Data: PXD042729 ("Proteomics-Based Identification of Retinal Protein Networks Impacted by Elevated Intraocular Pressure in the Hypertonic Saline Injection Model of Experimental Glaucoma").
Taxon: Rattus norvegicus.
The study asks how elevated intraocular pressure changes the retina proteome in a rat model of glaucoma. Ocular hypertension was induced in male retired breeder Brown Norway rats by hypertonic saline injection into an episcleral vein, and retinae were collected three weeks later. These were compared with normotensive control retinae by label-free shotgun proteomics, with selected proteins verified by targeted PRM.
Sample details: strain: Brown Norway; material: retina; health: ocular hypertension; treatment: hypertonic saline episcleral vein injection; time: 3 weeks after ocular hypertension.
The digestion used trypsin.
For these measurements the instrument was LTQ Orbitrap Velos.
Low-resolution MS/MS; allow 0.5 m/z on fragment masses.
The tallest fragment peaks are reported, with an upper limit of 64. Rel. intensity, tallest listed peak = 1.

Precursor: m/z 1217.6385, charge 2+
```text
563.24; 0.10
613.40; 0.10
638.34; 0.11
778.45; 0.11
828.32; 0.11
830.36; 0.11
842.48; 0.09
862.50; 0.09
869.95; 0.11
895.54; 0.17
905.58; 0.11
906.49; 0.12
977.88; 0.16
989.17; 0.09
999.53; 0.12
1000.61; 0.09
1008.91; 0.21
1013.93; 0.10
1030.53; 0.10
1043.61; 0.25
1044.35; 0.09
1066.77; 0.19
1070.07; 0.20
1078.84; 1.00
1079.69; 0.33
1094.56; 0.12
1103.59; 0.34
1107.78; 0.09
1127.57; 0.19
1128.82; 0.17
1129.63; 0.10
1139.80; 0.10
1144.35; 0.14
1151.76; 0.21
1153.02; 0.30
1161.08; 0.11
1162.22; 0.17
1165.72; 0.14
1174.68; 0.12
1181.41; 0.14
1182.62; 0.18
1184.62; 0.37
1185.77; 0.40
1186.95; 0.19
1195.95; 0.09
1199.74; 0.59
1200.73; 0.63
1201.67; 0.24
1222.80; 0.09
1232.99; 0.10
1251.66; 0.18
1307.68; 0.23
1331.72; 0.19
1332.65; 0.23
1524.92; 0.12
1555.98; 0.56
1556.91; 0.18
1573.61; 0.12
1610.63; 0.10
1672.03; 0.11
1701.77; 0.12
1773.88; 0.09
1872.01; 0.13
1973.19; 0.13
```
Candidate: YDGKVVAEQLFGPRVEVENTAL, probability 0.99
Modified residues: none
Calculated monoisotopic mass: 2433.2540 Da
Bonds covered: 8 of 21
Observed mass: 2433.262 Da
Order not fixed by the main ion series: Y1-D2, G3-V5, V6-A7, Q9-L10, R14-L22
Peak assignments: 563.24 (b5); 862.50 (b8); 1030.53 (y9); 1078.84 (y20^2+); 1103.59 (b10); 1127.57 (y10); 1184.62 (y11); 1307.68 (b12); 1331.72 (y12); 1701.77 (y15); 1872.01 (y17)